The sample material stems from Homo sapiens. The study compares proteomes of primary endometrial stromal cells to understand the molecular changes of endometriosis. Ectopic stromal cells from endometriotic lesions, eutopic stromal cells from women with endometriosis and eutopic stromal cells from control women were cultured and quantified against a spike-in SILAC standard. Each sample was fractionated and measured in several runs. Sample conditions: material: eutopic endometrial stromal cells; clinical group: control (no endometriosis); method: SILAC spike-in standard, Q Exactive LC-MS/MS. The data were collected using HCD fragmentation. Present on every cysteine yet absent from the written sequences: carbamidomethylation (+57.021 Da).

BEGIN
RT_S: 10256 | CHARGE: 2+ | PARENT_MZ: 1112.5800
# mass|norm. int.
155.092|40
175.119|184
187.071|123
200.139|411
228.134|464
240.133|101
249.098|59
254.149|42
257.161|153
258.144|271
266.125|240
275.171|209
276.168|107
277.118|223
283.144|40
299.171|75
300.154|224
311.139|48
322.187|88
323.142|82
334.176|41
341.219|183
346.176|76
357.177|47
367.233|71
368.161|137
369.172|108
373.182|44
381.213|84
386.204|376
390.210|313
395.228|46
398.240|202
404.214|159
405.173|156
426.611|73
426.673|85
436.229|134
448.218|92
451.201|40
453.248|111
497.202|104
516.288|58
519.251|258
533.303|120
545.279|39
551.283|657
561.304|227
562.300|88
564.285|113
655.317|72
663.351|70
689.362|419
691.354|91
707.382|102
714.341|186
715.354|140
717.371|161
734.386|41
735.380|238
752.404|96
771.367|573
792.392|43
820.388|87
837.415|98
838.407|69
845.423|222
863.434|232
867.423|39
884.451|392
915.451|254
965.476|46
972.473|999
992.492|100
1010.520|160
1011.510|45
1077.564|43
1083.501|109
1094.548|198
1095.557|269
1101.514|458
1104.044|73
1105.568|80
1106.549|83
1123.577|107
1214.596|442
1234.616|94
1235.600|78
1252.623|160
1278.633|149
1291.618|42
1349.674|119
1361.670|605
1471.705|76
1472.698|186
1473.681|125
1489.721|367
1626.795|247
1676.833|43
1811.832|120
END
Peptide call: KGILGQHQFLEGPEGIENTR as its M+1 isotope
Confidence: strong
Modifications: none
Precursor neutral mass: 2223.145 Da (M+1 peak)
Order taken from the database: K1-Q6, P13-E14, G15-I16
Assignments:
175.119: y1
276.168: y2
390.210: y3
519.251: y4
689.362: y6
915.451: y8
972.473: y9
1101.514: y10
1214.596: y11
1361.670: y12
1489.721: y13
1626.795: y14
373.182: y3-NH3
1083.501: y10-H2O
1471.705: y13-H2O
1472.698: y13-NH3
1010.520: y18-H2O++
299.171: internal LGQ
300.154: internal LEG
341.219: internal GILG
357.177: internal IEN
436.229: internal LGQH
451.201: internal GQHQ